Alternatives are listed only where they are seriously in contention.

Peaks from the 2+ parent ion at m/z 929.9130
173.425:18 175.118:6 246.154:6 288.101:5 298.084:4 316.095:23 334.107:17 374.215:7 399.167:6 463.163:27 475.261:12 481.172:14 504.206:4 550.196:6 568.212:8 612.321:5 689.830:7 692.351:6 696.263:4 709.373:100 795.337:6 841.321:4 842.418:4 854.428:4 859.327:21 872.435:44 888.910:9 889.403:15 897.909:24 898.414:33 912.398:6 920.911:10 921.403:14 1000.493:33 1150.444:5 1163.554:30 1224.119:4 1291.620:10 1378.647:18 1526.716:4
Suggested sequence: [Formyl]-M[Oxidation]GTFSQYQYPHTQAR
Est. probability: 0.75
Not ruled out: M[Oxidation]GT[Formyl]FSQYQYPHTQAR, 0.10
Peak assignments, taking the likeliest candidate: y1 = 175.118, y2 = 246.154, b3-H2O = 316.095, b3 = 334.107, y3 = 374.215, b4-H2O = 463.163, y4 = 475.261, b4 = 481.172, b5-CH4SO = 504.206, b5-H2O = 550.196, b5 = 568.212, y5 = 612.321, y11^2+ = 689.830, y6-NH3 = 692.351, b6 = 696.263, y6 = 709.373, b7-H2O = 841.321, y7-H2O = 854.428, b7 = 859.327, y7 = 872.435, precursor-CH4SO^2+ = 897.909, precursor-CH4SO^2+ isotope = 898.414, precursor-H2O^2+ = 920.911, precursor-NH3^2+ = 921.403, y8 = 1000.493, b9 = 1150.444, y9 = 1163.554, y10 = 1291.620, y11 = 1378.647

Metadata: Sample details: material: cell lysate; treatment: vehicle (DMSO); time: 4 h. Proteins were digested with trypsin. The measurements were made on Orbitrap Fusion.